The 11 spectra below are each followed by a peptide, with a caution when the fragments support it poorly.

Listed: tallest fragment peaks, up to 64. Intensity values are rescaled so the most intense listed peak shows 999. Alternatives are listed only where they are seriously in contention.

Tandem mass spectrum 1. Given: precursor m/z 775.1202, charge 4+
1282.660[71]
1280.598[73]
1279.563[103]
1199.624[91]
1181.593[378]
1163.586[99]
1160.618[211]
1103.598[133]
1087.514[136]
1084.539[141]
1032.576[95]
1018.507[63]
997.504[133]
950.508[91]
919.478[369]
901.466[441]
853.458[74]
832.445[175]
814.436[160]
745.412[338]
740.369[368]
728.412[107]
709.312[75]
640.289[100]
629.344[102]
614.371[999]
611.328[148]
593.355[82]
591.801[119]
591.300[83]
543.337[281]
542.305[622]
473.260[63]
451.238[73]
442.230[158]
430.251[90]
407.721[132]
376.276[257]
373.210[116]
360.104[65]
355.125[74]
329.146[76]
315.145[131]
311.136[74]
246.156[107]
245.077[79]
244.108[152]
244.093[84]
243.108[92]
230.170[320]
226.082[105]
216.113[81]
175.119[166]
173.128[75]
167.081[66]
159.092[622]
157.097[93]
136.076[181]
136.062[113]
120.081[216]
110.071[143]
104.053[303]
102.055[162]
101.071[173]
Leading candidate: [TMT6plex]-AELAMSSLAGWQNETPSGSLES[Phospho]PAQAR
Estimated probability: 0.99
Lower-ranked matches: none close
Chemical formula: C125[13C]4H207N35[15N]O48PS; Calculated monoisotopic mass: 3096.4426 Da; Precursor mass error: +2.9 ppm
Assigned peaks: 175.119 (y_1 +R), 246.156 (y_2 +A), 542.305 (y_5 +PAQ), 1279.563 (y_12), 640.289 (y_12²⁺), 430.251 (b_2 +[TMT6plex]-AE), 543.337 (b_3 +L), 614.371 (b_4 +A), 745.412 (b_5 +M), 832.445 (b_6 +S), 919.478 (b_7 +S), 1103.598 (b_9 +LA), 1160.618 (b_10 +G), 611.328 (y_6-H3PO4), 740.369 (y_7-H3PO4), 853.458 (y_8-H3PO4), 997.504 (y_10-H3PO4), 1084.539 (y_11-H3PO4), 1181.593 (y_12-H3PO4), 591.300 (y_12-H3PO4²⁺), 814.436 (b_6-H2O), 901.466 (b_7-H2O), 216.113 (internal GW-CO), 226.082 (internal NE-H2O), 243.108 (internal QN), 244.093 (internal NE), 244.108 (internal GW), 315.145 (internal WQ), 329.146 (internal PSGS), 442.230 (internal PSGSL), 101.071 (imm(Q)), 102.055 (imm(E)), 104.053 (imm(M)), 159.092 (imm(W)), 230.170 (whole tag), 591.801 (y_12-H3PO4²⁺ 13C)

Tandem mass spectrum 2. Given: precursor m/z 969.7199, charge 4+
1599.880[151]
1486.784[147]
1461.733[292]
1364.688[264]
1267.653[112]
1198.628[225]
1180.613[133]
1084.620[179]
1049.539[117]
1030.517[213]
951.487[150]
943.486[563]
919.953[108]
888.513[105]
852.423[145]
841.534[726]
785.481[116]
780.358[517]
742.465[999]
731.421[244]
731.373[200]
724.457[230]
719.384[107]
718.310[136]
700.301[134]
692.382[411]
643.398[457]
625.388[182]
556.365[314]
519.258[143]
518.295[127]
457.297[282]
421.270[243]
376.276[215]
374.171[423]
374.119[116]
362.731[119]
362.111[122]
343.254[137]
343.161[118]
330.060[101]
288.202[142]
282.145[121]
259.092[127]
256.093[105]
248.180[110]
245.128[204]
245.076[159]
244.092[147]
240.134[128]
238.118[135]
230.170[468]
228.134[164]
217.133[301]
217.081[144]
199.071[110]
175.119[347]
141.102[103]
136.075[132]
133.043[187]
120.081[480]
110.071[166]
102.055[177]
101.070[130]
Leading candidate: [TMT6plex]-QVVSVVQDEESGLPFEAGSEPPS[Phospho]PASPDNVTELR
Estimated probability: 0.60
Lower-ranked matches: [TMT6plex]-QVVSVVQDEESGLPFEAGSEPPSPAS[Phospho]PDNVTELR, probability 0.25
The doubt is over which residue is modified.
Assigned peaks for the first candidate: 175.119 (y_1 +R), 288.202 (y_2 +L), 518.295 (y_4 +TE), 943.486 (y_8), 1030.517 (y_9 +S), 780.358 (y_14²⁺), 457.297 (b_2 +[TMT6plex]-QV), 556.365 (b_3 +V), 643.398 (b_4 +S), 742.465 (b_5 +V), 841.534 (b_6 +V), 1084.620 (b_8 +QD), 1364.688 (y_13-H3PO4), 1461.733 (y_14-H3PO4), 731.373 (y_14-H3PO4²⁺), 625.388 (b_4-H2O), 724.457 (b_5-H2O), 199.071 (internal ES-H2O), 217.081 (internal ES), 217.133 (internal PF-CO), 228.134 (internal VQ), 244.092 (internal QD), 245.076 (internal DE), 245.128 (internal PF), 259.092 (internal EE), 343.161 (internal VQD), 362.111 (internal PPS[Phospho]), 374.119 (internal DEE), 374.171 (internal PFE), 101.070 (imm(Q)), 102.055 (imm(E)), 120.081 (imm(F)), 230.170 (whole tag)

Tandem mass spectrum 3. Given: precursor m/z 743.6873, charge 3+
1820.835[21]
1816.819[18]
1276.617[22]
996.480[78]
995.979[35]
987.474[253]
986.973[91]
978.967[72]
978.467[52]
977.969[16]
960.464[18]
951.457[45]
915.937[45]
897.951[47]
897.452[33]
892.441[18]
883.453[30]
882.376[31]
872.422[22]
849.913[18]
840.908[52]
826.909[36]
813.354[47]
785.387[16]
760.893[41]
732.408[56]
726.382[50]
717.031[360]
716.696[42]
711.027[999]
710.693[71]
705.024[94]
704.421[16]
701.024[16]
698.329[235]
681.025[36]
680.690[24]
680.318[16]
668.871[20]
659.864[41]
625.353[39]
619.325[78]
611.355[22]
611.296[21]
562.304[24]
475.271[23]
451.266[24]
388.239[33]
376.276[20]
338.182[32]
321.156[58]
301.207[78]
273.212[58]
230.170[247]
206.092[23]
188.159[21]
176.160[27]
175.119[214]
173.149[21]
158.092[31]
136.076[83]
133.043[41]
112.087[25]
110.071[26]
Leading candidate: [TMT6plex]-ASSSGLC[Carbamidomethyl]K[TMT6plex]S[Phospho]DSC[Carbamidomethyl]LYR
Estimated probability: 0.99
Lower-ranked matches: none close
Chemical formula: C83[13C]8H152N23[15N]2O33PS2; Calculated monoisotopic mass: 2228.0373 Da; Precursor mass error: +1.3 ppm
Assigned peaks: 175.119 (y_1 +R), 338.182 (y_2 +Y), 451.266 (y_3 +L), 611.296 (y_4 +C[Carbamidomethyl]), 698.329 (y_5 +S), 813.354 (y_6 +D), 301.207 (b_1 +[TMT6plex]-A), 388.239 (b_2 +S), 475.271 (b_3 +S), 562.304 (b_4 +S), 619.325 (b_5 +G), 732.408 (b_6 +L), 892.441 (b_7 +C[Carbamidomethyl]), 625.353 (b_8²⁺ +K[TMT6plex]), 158.092 (y_1-NH3), 321.156 (y_2-NH3), 680.318 (y_5-H2O), 882.376 (y_7-H3PO4), 785.387 (y_11-H3PO4²⁺), 872.422 (y_13-H3PO4²⁺), 915.937 (y_14-H3PO4²⁺), 659.864 (b_9-H3PO4²⁺), 760.893 (b_11-H3PO4²⁺), 840.908 (b_12-H3PO4²⁺), 897.452 (b_13-H3PO4²⁺), 273.212 (a_1), 711.027 (parent-H3PO4³⁺), 112.087 (imm(R-NH3)), 133.043 (imm(C(cam))), 136.076 (imm(Y)), 230.170 (whole tag), 897.951 (b_13-H3PO4²⁺ 13C)

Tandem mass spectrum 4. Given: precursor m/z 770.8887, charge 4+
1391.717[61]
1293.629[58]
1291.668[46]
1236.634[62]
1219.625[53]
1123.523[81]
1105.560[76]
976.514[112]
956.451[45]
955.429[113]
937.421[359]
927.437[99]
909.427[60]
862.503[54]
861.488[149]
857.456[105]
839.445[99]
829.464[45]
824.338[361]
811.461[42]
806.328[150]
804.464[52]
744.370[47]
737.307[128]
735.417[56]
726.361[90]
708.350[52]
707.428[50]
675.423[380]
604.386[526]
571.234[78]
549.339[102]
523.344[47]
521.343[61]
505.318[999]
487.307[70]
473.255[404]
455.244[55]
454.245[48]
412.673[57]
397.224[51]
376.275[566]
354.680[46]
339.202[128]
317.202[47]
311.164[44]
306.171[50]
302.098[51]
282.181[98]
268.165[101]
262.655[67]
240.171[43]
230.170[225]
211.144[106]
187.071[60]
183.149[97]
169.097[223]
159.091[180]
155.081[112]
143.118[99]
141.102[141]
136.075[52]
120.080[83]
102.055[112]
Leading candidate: [TMT6plex]-SSS[Phospho]PSSLPALGPLWTANEDGEAVEK[TMT6plex]
Estimated probability: 0.70
Lower-ranked matches: [TMT6plex]-SS[Phospho]SPSSLPALGPLWTANEDGEAVEK[TMT6plex], probability 0.25
The doubt is over which residue is modified.
Assigned peaks for the first candidate: 376.275 (y_1 +K[TMT6plex]), 505.318 (y_2 +E), 604.386 (y_3 +V), 675.423 (y_4 +A), 804.464 (y_5 +E), 861.488 (y_6 +G), 976.514 (y_7 +D), 1105.560 (y_8 +E), 317.202 (b_1 +[TMT6plex]-S), 571.234 (b_3 +SS[Phospho]), 955.429 (b_7), 1123.523 (b_9 +PA), 1293.629 (b_11 +LG), 487.307 (y_2-H2O), 473.255 (b_3-H3PO4), 737.307 (b_5-H2O), 744.370 (b_6-H3PO4), 824.338 (b_6-H2O), 857.456 (b_7-H3PO4), 937.421 (b_7-H2O), 927.437 (a_7), 141.102 (internal PA-CO), 155.081 (internal GP), 169.097 (internal PA), 183.149 (internal LP-CO), 187.071 (internal GE), 211.144 (internal LP), 268.165 (internal LGP), 282.181 (internal LPA), 302.098 (internal EDG), 339.202 (internal PALG), 397.224 (internal PLW), 454.245 (internal GPLW), 549.339 (internal PALGPL), 102.055 (imm(E)), 159.091 (imm(W)), 230.170 (whole tag)

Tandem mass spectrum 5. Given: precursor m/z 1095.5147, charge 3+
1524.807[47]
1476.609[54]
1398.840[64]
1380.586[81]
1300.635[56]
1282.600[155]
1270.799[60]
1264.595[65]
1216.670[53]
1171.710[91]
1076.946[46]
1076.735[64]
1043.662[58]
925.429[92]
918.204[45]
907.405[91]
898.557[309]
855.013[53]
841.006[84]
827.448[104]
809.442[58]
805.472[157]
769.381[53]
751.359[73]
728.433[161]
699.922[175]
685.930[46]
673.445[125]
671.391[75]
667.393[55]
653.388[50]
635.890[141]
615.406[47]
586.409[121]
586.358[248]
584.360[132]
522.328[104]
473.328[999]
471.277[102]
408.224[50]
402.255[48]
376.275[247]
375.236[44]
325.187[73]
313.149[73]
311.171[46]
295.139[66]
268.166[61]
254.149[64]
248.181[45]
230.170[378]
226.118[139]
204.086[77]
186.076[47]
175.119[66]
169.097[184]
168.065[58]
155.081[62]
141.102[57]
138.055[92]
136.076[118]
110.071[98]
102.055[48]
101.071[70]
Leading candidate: [TMT6plex]-TAS[Phospho]ISSS[Phospho]PSEGTPAVGSYGC[Carbamidomethyl]TPQSLPK[TMT6plex]
Estimated probability: 0.55
Lower-ranked matches: [TMT6plex]-TAS[Phospho]ISS[Phospho]SPSEGTPAVGSYGC[Carbamidomethyl]TPQSLPK[TMT6plex], probability 0.20; none of these, probability 0.25
The doubt is over which residue is modified.
Assigned peaks for the first candidate: 376.275 (y_1 +K[TMT6plex]), 473.328 (y_2 +P), 586.409 (y_3 +L), 673.445 (y_4 +S), 898.557 (y_6 +PQ), 402.255 (b_2 +[TMT6plex]-TA), 471.277 (b_3-H3PO4), 584.360 (b_4-H3PO4), 671.391 (b_5-H3PO4), 751.359 (b_5-H2O), 925.429 (b_7-H3PO4), 268.166 (internal PAV), 295.139 (internal PQS-H2O), 313.149 (internal PQS), 325.187 (internal PAVG), 101.071 (imm(Q)), 102.055 (imm(E)), 136.076 (imm(Y)), 230.170 (whole tag)

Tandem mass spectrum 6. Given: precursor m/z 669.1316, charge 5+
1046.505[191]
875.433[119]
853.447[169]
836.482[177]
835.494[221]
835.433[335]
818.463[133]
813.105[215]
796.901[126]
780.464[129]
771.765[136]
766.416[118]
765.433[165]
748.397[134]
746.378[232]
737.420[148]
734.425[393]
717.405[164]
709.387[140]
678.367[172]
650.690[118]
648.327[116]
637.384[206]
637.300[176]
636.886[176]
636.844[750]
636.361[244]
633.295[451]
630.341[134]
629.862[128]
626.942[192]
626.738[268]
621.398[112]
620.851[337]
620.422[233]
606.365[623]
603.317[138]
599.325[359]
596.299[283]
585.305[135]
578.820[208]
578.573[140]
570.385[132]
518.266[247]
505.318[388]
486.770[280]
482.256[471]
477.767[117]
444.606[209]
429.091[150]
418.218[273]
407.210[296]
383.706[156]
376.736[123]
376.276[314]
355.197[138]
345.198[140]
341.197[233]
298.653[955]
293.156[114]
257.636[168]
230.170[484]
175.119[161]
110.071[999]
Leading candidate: [TMT6plex]-DHNLGS[Phospho]PPK[TMT6plex]SPTHAS[Phospho]PQHTQTEK[TMT6plex]
Estimated probability: 0.50
Lower-ranked matches: [TMT6plex]-DHNLGS[Phospho]PPK[TMT6plex]S[Phospho]PTHASPQHTQTEK[TMT6plex], probability 0.20; [TMT6plex]-DHNLGSPPK[TMT6plex]S[Phospho]PTHAS[Phospho]PQHTQTEK[TMT6plex], probability 0.15; [TMT6plex]-DHNLGS[Phospho]PPK[TMT6plex]SPT[Phospho]HASPQHTQTEK[TMT6plex], probability 0.10
The doubt is over which residue is modified.
Assigned peaks for the first candidate: 376.276 (y_1 +K[TMT6plex]), 505.318 (y_2 +E), 606.365 (y_3 +T), 734.425 (y_4 +Q), 486.770 (y_6²⁺ +HT), 599.325 (y_8²⁺ +PQ), 345.198 (b_1 +[TMT6plex]-D), 482.256 (b_2 +H), 596.299 (b_3 +N), 298.653 (b_3²⁺), 709.387 (b_4 +L), 355.197 (b_4²⁺), 383.706 (b_5²⁺ +G), 717.405 (y_4-NH3), 477.767 (y_6-H2O²⁺), 748.397 (b_5-H2O), 835.433 (b_6-H3PO4), 418.218 (b_6-H3PO4²⁺), 737.420 (b_10-H3PO4²⁺), 110.071 (imm(H)), 230.170 (whole tag)

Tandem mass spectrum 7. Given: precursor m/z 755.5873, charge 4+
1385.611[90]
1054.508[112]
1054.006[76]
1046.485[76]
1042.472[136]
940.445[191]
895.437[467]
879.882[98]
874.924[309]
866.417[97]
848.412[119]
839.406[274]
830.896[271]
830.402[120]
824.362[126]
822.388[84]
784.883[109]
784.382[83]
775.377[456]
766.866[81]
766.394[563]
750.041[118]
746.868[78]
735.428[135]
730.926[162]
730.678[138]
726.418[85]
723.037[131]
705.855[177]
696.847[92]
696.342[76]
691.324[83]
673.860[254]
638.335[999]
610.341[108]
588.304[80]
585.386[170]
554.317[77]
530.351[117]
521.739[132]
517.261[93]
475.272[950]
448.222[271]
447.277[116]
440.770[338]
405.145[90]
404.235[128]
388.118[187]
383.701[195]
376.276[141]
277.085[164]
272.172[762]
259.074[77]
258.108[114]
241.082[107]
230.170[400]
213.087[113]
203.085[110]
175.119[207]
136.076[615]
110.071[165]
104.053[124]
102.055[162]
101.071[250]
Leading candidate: [TMT6plex]-SSAYQEM[Oxidation]MAQGTSEEQNHLGRS[Phospho]PR
Estimated probability: 0.99
Lower-ranked matches: none close
Chemical formula: C116[13C]4H193N37[15N]O47PS2; Calculated monoisotopic mass: 3018.3164 Da; Precursor mass error: +1.2 ppm
Assigned peaks: 175.119 (y_1 +R), 272.172 (y_2 +P), 824.362 (y_14²⁺), 404.235 (b_2 +[TMT6plex]-SS), 475.272 (b_3 +A), 638.335 (b_4 +Y), 766.394 (b_5 +Q), 895.437 (b_6 +E), 1042.472 (b_7 +M[Oxidation]), 554.317 (y_5-H3PO4), 588.304 (y_10-H3PO4²⁺), 696.342 (y_12-H3PO4²⁺), 746.868 (y_13-H3PO4²⁺), 775.377 (y_14-H3PO4²⁺), 839.406 (y_15-H3PO4²⁺), 879.882 (y_15-NH3²⁺), 874.924 (y_16-H3PO4²⁺), 940.445 (y_17-H3PO4²⁺), 447.277 (a_3), 610.341 (a_4), 203.085 (internal MA), 258.108 (internal QE), 259.074 (internal EM[Oxidation]-H2O), 277.085 (internal EM[Oxidation]), 405.145 (internal QEM[Oxidation]), 101.071 (imm(Q)), 102.055 (imm(E)), 104.053 (imm(M)), 110.071 (imm(H)), 136.076 (imm(Y)), 230.170 (whole tag), 696.847 (y_12-H3PO4²⁺ 13C)

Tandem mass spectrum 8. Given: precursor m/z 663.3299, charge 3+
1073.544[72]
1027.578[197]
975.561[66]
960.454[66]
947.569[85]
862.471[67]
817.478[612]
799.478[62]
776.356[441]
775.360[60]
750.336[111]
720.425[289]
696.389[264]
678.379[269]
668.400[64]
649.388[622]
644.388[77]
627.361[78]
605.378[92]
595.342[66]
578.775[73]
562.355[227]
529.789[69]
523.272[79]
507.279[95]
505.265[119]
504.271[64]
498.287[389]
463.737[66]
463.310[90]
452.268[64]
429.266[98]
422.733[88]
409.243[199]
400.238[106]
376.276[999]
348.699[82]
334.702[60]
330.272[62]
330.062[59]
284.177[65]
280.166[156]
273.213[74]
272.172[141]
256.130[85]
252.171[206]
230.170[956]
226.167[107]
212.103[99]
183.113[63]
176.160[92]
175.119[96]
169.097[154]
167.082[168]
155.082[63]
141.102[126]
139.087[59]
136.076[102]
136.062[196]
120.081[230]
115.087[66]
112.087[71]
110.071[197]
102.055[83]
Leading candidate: [TMT6plex]-AQS[Phospho]PTPS[Phospho]LPASWK[TMT6plex]
Estimated probability: 0.90
Lower-ranked matches: [TMT6plex]-AQS[Phospho]PT[Phospho]PSLPASWK[TMT6plex], probability 0.05
The doubt is over which residue is modified.
Chemical formula: C78[13C]8H138N18[15N]2O29P2; Calculated monoisotopic mass: 1986.9623 Da; Precursor mass error: +2.8 ppm
Assigned peaks for the first candidate: 376.276 (y_1 +K[TMT6plex]), 562.355 (y_2 +W), 649.388 (y_3 +S), 720.425 (y_4 +A), 817.478 (y_5 +P), 409.243 (y_5²⁺), 429.266 (b_2 +[TMT6plex]-AQ), 400.238 (y_5-H2O²⁺), 498.287 (b_3-H3PO4), 595.342 (b_4-H3PO4), 696.389 (b_5-H3PO4), 776.356 (b_5-H2O), 273.213 (a_1), 141.102 (internal PA-CO), 169.097 (internal PA), 256.130 (internal PAS), 230.170 (whole tag)

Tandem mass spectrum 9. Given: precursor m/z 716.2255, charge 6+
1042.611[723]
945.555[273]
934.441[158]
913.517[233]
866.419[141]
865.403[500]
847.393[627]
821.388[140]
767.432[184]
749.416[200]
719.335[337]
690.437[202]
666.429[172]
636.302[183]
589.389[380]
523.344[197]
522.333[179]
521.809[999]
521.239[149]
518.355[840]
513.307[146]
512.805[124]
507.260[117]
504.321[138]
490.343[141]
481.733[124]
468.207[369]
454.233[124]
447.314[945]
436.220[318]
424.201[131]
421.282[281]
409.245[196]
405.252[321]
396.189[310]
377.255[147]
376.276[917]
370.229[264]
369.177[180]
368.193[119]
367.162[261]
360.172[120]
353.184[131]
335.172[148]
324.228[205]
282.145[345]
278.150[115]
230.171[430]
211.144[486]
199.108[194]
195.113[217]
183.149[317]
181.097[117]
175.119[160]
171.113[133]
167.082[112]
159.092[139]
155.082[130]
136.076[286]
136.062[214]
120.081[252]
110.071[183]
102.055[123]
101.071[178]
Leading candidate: [TMT6plex]-AS[Phospho]PATQPPPLLPPSNPGPDATVVGSAPTPLLPPSATAAAK[TMT6plex]
Estimated probability: 0.90
Lower-ranked matches: none close
Chemical formula: C185[13C]8H314N45[15N]2O60P; Calculated monoisotopic mass: 4291.2911 Da; Precursor mass error: +4.2 ppm
Assigned peaks: 376.276 (y_1 +K[TMT6plex]), 447.314 (y_2 +A), 518.355 (y_3 +A), 589.389 (y_4 +A), 690.437 (y_5 +T), 945.555 (y_8 +PSA), 1042.611 (y_9 +P), 521.809 (y_9²⁺), 468.207 (b_2 +[TMT6plex]-AS[Phospho]), 636.302 (b_4 +PA), 865.403 (b_6 +TQ), 512.805 (y_9-H2O²⁺), 370.229 (b_2-H3PO4), 719.335 (b_5-H2O), 767.432 (b_6-H3PO4), 847.393 (b_6-H2O), 155.082 (internal PG), 171.113 (internal PT-CO), 181.097 (internal PT-H2O), 183.149 (internal PL-CO), 195.113 (internal PP), 199.108 (internal PT), 211.144 (internal PL), 282.145 (internal PPS), 324.228 (internal PLL), 353.184 (internal PPSA), 367.162 (internal PGPD), 396.189 (internal PPSN), 405.252 (internal PPPL), 409.245 (internal PTPL), 421.282 (internal PPLL), 454.233 (internal PPSAT), 522.333 (internal PTPLL), 101.071 (imm(Q)), 230.171 (whole tag), 513.307 (y_9-H2O²⁺ 13C)

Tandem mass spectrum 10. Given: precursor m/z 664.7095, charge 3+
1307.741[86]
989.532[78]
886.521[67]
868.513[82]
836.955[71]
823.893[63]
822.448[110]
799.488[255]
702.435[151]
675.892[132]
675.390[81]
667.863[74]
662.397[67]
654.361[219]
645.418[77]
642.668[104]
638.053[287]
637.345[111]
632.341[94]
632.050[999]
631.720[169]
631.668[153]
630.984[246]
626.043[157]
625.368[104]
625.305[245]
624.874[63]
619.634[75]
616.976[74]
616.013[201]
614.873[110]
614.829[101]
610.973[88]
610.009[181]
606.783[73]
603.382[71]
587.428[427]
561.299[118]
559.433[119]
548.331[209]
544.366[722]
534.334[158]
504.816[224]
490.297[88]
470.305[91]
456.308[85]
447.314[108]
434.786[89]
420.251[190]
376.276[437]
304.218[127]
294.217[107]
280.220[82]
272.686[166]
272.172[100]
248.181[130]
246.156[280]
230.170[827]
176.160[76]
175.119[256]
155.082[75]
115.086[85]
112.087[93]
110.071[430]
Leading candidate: [TMT6plex]-K[TMT6plex]PPSAS[Phospho]SPGTPAK[TMT6plex]
Estimated probability: 0.95
Lower-ranked matches: none close
Chemical formula: C77[13C]12H150N18[15N]3O27P; Calculated monoisotopic mass: 1991.1061 Da; Precursor mass error: +0.3 ppm
Assigned peaks: 376.276 (y_1 +K[TMT6plex]), 447.314 (y_2 +A), 544.366 (y_3 +P), 272.686 (y_3²⁺), 645.418 (y_4 +T), 702.435 (y_5 +G), 799.488 (y_6 +P), 886.521 (y_7 +S), 587.428 (b_1 +[TMT6plex]-K[TMT6plex]), 294.217 (b_1²⁺), 434.786 (b_4²⁺ +PPS), 470.305 (b_5²⁺ +A), 868.513 (y_7-H2O), 654.361 (y_12-H3PO4²⁺), 504.816 (b_6-H3PO4²⁺), 548.331 (b_7-H3PO4²⁺), 625.368 (b_9-H3PO4²⁺), 675.892 (b_10-H3PO4²⁺), 559.433 (a_1), 632.050 (parent-H3PO4³⁺), 155.082 (internal PG), 230.170 (whole tag)

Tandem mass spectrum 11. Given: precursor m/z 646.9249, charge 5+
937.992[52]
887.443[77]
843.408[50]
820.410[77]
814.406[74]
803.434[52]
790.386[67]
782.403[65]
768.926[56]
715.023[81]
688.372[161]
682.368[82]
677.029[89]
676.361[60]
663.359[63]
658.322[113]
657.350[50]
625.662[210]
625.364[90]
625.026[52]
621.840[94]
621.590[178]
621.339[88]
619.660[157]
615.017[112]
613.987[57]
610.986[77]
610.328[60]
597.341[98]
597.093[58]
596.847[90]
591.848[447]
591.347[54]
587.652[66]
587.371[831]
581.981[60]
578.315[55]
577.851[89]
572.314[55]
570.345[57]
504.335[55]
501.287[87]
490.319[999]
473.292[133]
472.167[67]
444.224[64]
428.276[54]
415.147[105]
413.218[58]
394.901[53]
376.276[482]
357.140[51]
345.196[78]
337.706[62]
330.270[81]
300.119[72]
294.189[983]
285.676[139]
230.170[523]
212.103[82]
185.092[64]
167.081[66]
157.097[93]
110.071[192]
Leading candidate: [TMT6plex]-DLTEHK[TMT6plex]PS[Phospho]TSSHNLGPSDDSPNK[TMT6plex]
Estimated probability: 0.35
Lower-ranked matches: [TMT6plex]-DLTEHK[TMT6plex]PSTS[Phospho]SHNLGPSDDSPNK[TMT6plex], probability 0.35; [TMT6plex]-DLTEHK[TMT6plex]PST[Phospho]SSHNLGPSDDSPNK[TMT6plex], probability 0.15; [TMT6plex]-DLTEHK[TMT6plex]PSTSS[Phospho]HNLGPSDDSPNK[TMT6plex], probability 0.10
The doubt is over which residue is modified.
Assigned peaks for the first candidate: 376.276 (y_1 +K[TMT6plex]), 490.319 (y_2 +N), 587.371 (y_3 +P), 294.189 (y_3²⁺), 337.706 (y_4²⁺ +S), 345.196 (b_1 +[TMT6plex]-D), 688.372 (b_4 +LTE), 413.218 (b_5²⁺ +H), 591.848 (b_6²⁺ +K[TMT6plex]), 394.901 (b_6³⁺), 658.322 (b_13³⁺), 715.023 (b_15³⁺ +LG), 473.292 (y_2-NH3), 570.345 (y_3-NH3), 285.676 (y_3-NH3²⁺), 444.224 (y_6-NH3²⁺), 790.386 (y_13-NH3²⁺), 768.926 (b_10-H3PO4²⁺), 937.992 (b_13-H3PO4²⁺), 157.097 (internal PS-CO), 167.081 (internal PS-H2O), 185.092 (internal PS), 212.103 (internal PN), 300.119 (internal PSD), 357.140 (internal GPSD), 415.147 (internal PSDD), 110.071 (imm(H)), 230.170 (whole tag)

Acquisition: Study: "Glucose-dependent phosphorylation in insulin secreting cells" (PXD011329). Biological source: Rattus norvegicus. The study asks how glucose stimulation changes protein phosphorylation and kinase activity over time in insulin-secreting rat beta-cells. INS-1E cells were exposed to high glucose (16.7 mM) or kept at low glucose (2.5 mM) for 5, 30 and 60 min. Samples were TMT10plex-multiplexed, so each run holds several conditions, and both phospho-enriched and non-enriched fractions were analysed. The enzyme used for digestion was trypsin. Spectra were acquired on LTQ Orbitrap Elite.